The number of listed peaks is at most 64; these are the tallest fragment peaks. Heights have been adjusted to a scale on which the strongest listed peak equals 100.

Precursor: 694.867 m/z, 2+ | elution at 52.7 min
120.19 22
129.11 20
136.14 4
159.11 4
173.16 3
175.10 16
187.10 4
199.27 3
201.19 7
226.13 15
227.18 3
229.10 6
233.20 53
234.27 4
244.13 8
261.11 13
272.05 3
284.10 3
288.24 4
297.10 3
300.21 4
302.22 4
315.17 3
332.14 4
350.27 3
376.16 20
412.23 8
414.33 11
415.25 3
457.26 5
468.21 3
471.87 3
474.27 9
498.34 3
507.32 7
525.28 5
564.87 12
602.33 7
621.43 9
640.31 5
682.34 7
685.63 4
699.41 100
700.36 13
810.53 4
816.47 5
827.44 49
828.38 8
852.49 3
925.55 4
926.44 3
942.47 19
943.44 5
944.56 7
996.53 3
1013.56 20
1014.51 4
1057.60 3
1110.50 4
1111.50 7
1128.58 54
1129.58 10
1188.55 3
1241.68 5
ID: FLDADKPQWLR [99%]
Monoisotopic mass: 1387.7248 Da; Bond coverage: 10 of 10; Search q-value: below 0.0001; From protein: Protein MON2 homolog (MON2, Q7Z3U7); Location: 342-352; Taxon: Homo sapiens; Measured neutral mass: 1387.719 Da
Marked peaks: 159.11 (immonium W) | 175.10 (y1) | 233.20 (a2) | 244.13 (b2-NH3) | 261.11 (b2) | 288.24 (y2) | 350.27 (y5++) | 376.16 (b3) | 414.33 (y6++) | 457.26 (y3-NH3) | 471.87 (y7++) | 474.27 (y3) | 507.32 (y8++) | 564.87 (y9++) | 602.33 (y4) | 621.43 (y10++) | 682.34 (y5-NH3) | 699.41 (y5) | 700.36 (y5 isotope) | 810.53 (y6-NH3) | 827.44 (y6) | 828.38 (y6 isotope) | 925.55 (y7-NH3) | 942.47 (y7) | 943.44 (y7 isotope) | 996.53 (y8-NH3) | 1013.56 (y8) | 1014.51 (y8 isotope) | 1110.50 (y9-H2O) | 1111.50 (y9-NH3) | 1128.58 (y9) | 1129.58 (y9 isotope) | 1241.68 (y10)

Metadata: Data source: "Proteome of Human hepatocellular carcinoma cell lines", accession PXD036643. The sample was prepared from Homo sapiens. Sample details: run type: fraction series; strain: HCCLM3; material: cultured cells; health: hepatocellular carcinoma; medium: DMEM with 10% fetal bovine serum; extract: whole-cell lysate tryptic peptides, high-pH reversed-phase fractionated; fraction: 6. Proteins were proteolysed with trypsin. Mass spectrometer: Q Exactive HF. Fragmentation method: HCD. Fragment tolerance: 0.5 m/z.